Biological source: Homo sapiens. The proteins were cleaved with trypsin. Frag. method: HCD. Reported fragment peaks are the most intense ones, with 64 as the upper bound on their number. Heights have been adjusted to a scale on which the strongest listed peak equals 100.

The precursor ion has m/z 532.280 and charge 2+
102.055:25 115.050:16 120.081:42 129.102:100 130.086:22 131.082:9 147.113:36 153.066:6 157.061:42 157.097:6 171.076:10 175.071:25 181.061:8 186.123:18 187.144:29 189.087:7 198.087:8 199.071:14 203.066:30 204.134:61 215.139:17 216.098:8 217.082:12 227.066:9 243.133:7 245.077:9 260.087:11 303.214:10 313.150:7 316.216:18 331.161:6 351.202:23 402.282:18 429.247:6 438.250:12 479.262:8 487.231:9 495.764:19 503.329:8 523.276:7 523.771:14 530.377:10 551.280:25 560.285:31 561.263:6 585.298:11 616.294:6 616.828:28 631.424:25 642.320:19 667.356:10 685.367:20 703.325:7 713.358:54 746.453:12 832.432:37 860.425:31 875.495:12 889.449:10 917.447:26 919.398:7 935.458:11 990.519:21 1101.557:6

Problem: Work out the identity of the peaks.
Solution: immonium E = 102.055; immonium F = 120.081; y1-18 = 129.102; y1-17 = 130.086; y1 = 147.113; y2-18 = 186.123; y2 = 204.134; b6-17^2 = 313.150; y3 = 351.202; b4-18 = 438.250; y5 = 479.262; p-18^2 = 523.276; p-17^2 = 523.771; b5 = 585.298; b6 = 642.320; a7 = 685.367; b7 = 713.358; a8 = 832.432; b8 = 860.425; y9-18 = 889.449; b9 = 917.447

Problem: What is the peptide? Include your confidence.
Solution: RELGEGAFGK
Posterior probability: 99%

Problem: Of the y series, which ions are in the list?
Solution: y1, y2, y3 and y5.

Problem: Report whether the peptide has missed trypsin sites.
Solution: 1 in total, after R1.